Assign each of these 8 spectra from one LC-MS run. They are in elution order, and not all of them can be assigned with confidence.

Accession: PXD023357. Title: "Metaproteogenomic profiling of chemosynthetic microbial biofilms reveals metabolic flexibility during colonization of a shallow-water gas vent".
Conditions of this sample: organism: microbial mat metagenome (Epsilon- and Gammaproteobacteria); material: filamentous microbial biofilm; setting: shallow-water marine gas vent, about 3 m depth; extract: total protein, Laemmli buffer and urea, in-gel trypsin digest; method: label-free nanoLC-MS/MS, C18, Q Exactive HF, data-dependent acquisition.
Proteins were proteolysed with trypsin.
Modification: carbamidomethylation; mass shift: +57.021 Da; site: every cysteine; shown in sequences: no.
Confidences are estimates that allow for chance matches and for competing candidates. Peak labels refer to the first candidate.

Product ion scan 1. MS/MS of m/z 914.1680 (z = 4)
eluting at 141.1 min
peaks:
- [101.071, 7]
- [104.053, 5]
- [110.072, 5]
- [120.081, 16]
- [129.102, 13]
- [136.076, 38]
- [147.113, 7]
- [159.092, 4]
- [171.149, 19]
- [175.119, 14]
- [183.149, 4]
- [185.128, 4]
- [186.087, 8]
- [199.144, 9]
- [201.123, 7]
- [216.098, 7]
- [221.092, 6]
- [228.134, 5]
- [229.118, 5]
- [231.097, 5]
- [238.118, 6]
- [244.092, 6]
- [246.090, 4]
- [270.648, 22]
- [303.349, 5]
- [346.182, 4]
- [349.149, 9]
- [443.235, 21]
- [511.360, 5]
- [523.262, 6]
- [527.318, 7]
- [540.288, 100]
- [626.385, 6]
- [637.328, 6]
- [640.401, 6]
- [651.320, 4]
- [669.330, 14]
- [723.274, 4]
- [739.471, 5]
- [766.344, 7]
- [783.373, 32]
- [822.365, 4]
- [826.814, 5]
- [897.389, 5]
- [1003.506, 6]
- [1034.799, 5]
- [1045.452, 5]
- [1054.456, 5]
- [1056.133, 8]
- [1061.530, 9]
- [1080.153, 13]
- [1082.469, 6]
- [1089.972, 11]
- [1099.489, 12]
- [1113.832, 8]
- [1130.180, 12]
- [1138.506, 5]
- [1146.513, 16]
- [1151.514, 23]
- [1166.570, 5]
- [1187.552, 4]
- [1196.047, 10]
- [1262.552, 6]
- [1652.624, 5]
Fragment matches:
mz,ion
175.119,y1
346.182,y3
443.235,y4
540.288,y5
270.648,y5(2+)
669.330,y6
783.373,y7
1099.489,y10
1262.552,y11
523.262,y5-NH3
651.320,y6-H2O
766.344,y7-NH3
897.389,y8-NH3
1082.469,y10-NH3
185.128,int(AL)
186.087,int(GQ)
201.123,int(LD-CO)
216.098,int(NE-CO)
221.092,int(YG)
229.118,int(LD)
244.092,int(NE)
246.090,int(MN)
349.149,int(YGQ)
101.071,imm. Q
104.053,imm. M
120.081,imm. F
136.076,imm. Y
Likeliest peptide: EGNDFYYEMEESGVLDKVALVYGQMNEPPGNR selected as M+3
Certainty: 0.85
Alternatives: none of these (0.15)
Mods: none | Share of listed intensity explained: 57% | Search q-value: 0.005

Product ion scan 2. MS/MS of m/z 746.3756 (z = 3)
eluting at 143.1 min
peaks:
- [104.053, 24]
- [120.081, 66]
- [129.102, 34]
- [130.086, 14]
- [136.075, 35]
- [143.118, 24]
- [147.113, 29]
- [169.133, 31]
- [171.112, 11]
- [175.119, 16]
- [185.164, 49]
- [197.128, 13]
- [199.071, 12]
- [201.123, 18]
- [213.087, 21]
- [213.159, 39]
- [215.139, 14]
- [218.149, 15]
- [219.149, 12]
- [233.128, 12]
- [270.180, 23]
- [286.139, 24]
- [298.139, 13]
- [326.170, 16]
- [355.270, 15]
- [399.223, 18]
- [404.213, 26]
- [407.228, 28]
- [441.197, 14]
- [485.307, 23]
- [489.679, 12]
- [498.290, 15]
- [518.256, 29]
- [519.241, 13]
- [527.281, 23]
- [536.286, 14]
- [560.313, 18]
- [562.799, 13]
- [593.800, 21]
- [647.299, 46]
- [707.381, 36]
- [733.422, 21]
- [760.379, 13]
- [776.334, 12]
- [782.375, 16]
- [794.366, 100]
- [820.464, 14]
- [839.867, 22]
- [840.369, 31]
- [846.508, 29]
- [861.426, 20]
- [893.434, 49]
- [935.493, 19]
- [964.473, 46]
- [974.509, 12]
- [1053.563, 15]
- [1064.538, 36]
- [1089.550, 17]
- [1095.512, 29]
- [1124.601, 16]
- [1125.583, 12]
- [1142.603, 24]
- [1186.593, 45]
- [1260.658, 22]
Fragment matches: no assignments
Likeliest peptide: no confident match

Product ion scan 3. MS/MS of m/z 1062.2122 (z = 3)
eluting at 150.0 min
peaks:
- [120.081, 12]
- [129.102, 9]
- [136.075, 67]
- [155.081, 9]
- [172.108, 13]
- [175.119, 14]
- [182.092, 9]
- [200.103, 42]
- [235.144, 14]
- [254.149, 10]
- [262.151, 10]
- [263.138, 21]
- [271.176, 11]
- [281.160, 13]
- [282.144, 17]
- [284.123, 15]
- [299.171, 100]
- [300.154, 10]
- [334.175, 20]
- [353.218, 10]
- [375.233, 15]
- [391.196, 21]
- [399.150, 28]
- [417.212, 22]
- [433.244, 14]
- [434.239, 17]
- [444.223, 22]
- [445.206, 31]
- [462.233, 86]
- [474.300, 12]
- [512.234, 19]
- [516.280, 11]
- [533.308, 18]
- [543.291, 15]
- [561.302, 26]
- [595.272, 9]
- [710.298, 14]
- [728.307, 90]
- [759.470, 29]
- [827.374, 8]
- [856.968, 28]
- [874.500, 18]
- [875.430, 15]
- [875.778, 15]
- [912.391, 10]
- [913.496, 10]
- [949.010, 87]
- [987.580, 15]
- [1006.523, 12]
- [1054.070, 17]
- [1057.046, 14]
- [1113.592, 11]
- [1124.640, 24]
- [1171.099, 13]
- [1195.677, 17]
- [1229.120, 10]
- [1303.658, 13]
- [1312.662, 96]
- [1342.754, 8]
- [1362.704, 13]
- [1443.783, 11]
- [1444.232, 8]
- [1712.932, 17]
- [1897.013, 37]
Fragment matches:
mz,ion
175.119,y1
262.151,y2
375.233,y3
474.300,y4
759.470,y7
874.500,y8
987.580,y9
1124.640,y10
1195.677,y11
1342.754,y12
1443.783,y13
1712.932,y16
856.968,y16(2+)
1897.013,y18
949.010,y18(2+)
1006.523,y19(2+)
1057.046,y20(2+)
1113.592,y21(2+)
1171.099,y22(2+)
1312.662,y25(2+)
200.103,b2
299.171,b3
462.233,b4
561.302,b5
1303.658,y25-H2O(2+)
182.092,b2-H2O
281.160,b3-H2O
282.144,b3-NH3
444.223,b4-H2O
445.206,b4-NH3
543.291,b5-H2O
172.108,a2
271.176,a3
434.239,a4
533.308,a5
235.144,int(VY-CO)
263.138,int(VY)
284.123,int(PAD)
300.154,int(LDA)
334.175,int(AVY)
399.150,int(PADD)
433.244,int(AVYV)
512.234,int(PADDL)
120.081,imm. F
136.075,imm. Y
Likeliest peptide: QAVYVPADDLTDPSPATTFAHLDATLVLSR
Certainty: 0.99
Mods: none | Share of listed intensity explained: 79% | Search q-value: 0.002

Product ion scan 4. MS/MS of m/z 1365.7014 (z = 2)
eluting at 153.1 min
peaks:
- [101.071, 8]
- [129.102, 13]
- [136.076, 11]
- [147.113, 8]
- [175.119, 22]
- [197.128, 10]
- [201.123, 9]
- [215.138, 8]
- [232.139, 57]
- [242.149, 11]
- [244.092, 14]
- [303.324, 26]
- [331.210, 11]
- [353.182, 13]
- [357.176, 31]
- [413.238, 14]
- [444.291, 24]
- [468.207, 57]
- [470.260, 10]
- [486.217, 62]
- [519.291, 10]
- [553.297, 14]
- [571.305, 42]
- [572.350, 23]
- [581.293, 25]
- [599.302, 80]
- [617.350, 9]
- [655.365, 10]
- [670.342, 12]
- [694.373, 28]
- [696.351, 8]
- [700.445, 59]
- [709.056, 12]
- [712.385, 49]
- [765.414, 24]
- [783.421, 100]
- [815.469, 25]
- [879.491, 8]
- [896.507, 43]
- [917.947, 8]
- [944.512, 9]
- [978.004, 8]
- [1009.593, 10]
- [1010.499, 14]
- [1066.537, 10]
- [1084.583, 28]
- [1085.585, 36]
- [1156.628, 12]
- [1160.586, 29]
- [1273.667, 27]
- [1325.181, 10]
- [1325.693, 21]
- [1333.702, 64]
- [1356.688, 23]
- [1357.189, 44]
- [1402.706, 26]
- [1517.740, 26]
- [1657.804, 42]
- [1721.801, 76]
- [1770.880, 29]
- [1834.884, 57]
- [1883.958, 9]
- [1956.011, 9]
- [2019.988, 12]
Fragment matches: no assignments
Likeliest peptide: no peptide assigned

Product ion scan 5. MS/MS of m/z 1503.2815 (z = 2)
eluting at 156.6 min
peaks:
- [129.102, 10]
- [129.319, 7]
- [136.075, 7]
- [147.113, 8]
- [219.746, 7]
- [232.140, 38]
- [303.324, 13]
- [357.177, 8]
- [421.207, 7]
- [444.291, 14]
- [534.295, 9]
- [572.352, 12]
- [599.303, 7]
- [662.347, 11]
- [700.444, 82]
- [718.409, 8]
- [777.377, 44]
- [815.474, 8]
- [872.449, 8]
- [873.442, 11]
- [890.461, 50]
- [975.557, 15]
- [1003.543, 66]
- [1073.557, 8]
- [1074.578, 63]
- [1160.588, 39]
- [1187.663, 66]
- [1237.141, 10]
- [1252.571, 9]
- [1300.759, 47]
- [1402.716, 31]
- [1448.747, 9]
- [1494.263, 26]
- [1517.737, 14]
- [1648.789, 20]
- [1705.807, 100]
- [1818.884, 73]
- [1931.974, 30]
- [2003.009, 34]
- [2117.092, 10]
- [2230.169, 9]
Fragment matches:
mz,ion
444.291,y4
572.352,y5
700.444,y6
815.474,y7
1073.557,y9
1160.588,y10
1402.716,y12
1517.737,y13
1648.789,y14
1705.807,y15
1818.884,y16
1931.974,y17
2003.009,y18
421.207,b3
534.295,b4
662.347,b5
777.377,b6
890.461,b7
1003.543,b8
1074.578,b9
1187.663,b10
1300.759,b11
872.449,b7-H2O
873.442,b7-NH3
1494.263,parent-H2O(2+)
357.177,int(LQD)
136.075,imm. Y
Likeliest peptide: YKELQDIIAILGMDELSEEDKQVVGR[Methyl]
Certainty: 0.65
Alternatives: none of these (0.35)

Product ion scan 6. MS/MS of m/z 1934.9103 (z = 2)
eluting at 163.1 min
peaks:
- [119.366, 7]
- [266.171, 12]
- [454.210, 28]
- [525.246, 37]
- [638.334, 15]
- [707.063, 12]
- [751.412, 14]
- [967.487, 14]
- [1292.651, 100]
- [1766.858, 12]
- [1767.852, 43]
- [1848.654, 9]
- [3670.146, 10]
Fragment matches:
mz,ion
454.210,y3
525.246,y4
638.334,y5
751.412,y6
967.487,y8
1292.651,y11
1766.858,y15
1767.852,y15 isotope
Likeliest peptide: AKQYN[Deamidated]AGVQDYRQTYWQPDYVPLDTDLLACFK selected as M+1
Certainty: 0.25
Alternatives: AKQYNAGVQ[Deamidated]DYRQTYWQPDYVPLDTDLLACFK selected as M+1 (0.05); AKQYNAGVQDYRQ[Deamidated]TYWQPDYVPLDTDLLACFK selected as M+1 (0.05); AKQYNAGVQDYRQTYWQPDYVPLDTDLLACFK selected as M+2 (0.05); none of these (0.60)
The 1 Da shift has two readings: isotope or deamidation.

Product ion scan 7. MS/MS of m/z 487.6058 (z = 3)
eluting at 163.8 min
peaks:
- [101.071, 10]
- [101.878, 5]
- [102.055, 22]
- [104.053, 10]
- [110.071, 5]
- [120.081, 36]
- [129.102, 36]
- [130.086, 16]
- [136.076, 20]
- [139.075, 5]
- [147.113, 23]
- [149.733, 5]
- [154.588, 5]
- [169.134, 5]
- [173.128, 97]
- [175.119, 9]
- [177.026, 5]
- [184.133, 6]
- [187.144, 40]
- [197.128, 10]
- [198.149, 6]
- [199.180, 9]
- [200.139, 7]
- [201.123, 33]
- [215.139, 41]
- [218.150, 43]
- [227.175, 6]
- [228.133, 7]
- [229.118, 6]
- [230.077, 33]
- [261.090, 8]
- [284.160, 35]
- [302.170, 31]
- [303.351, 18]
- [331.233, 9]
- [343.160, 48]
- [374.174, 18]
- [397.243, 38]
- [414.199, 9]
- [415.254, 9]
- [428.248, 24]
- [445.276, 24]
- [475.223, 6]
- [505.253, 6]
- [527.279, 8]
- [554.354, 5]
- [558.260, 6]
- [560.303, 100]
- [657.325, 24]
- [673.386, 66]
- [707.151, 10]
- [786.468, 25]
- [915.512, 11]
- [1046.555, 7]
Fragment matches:
mz,ion
147.113,y1
218.150,y2
331.233,y3
445.276,y4
560.303,y5
673.386,y6
786.468,y7
915.512,y8
1046.555,y9
201.123,b2
302.170,b3
415.254,b4
129.102,y1-H2O
130.086,y1-NH3
200.139,y2-H2O
428.248,y4-NH3
284.160,b3-H2O
397.243,b4-H2O
657.325,b6-H2O
173.128,a2
187.144,int(TL-CO)
197.128,int(TL-H2O)
199.180,int(LI-CO)
215.139,int(TL)
227.175,int(LI)
228.133,int(NI)
229.118,int(IN[Deamidated])
230.077,int(N[Deamidated]N)
261.090,int(ME)
343.160,int(IN[Deamidated]N)
374.174,int(LME)
414.199,int(N[Deamidated]NIA)
475.223,int(TLME)
102.055,imm. E
104.053,imm. M
Likeliest peptide: TVTLMELIN[Deamidated]NIAK
Certainty: 0.98
Mods: deamidation on N9 | Share of listed intensity explained: 84% | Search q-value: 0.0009

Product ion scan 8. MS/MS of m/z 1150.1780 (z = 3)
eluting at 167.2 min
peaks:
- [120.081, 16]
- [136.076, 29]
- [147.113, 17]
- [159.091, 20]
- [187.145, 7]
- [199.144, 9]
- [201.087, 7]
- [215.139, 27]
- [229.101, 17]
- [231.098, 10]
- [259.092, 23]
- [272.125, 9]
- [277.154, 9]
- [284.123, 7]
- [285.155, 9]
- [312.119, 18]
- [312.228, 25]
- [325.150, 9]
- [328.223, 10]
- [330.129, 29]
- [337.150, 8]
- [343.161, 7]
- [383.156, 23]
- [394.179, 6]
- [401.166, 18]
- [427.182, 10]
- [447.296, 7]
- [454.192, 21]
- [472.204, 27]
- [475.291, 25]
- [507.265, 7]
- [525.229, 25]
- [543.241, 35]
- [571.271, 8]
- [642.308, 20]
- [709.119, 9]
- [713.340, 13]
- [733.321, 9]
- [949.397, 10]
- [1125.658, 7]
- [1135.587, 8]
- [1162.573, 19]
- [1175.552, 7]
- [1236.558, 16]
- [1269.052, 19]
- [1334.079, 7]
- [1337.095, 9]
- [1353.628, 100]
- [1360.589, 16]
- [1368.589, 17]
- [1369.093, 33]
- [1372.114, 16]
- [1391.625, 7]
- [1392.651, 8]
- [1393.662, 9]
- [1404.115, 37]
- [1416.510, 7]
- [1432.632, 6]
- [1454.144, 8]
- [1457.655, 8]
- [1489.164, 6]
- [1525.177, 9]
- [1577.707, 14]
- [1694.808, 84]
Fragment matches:
mz,ion
147.113,y1
733.321,y5
949.397,y7
1577.707,y12
1368.589,y23(2+)
1404.115,y24(2+)
1489.164,y26(2+)
259.092,b2
330.129,b3
401.166,b4
472.204,b5
543.241,b6
642.308,b7
713.340,b8
1372.114,y24-CH4SO(2+)
312.119,b3-H2O
383.156,b4-H2O
454.192,b5-H2O
525.229,b6-H2O
231.098,a2
187.145,int(LT-CO)
201.087,int(EA)
215.139,int(LT)
272.125,int(EAA)
285.155,int(AAAA)
328.223,int(LLT)
343.161,int(EAAA)
120.081,imm. F
136.076,imm. Y
159.091,imm. W
1369.093,y23(2+) isotope
Likeliest peptide: EEAAAAVAAESSTGTWTTVWTDLLTDM[Oxidation]EFYK + a potassium ion in place of a proton (+37.956 Da) (site open)
Certainty: 0.40
Alternatives: none of these (0.60)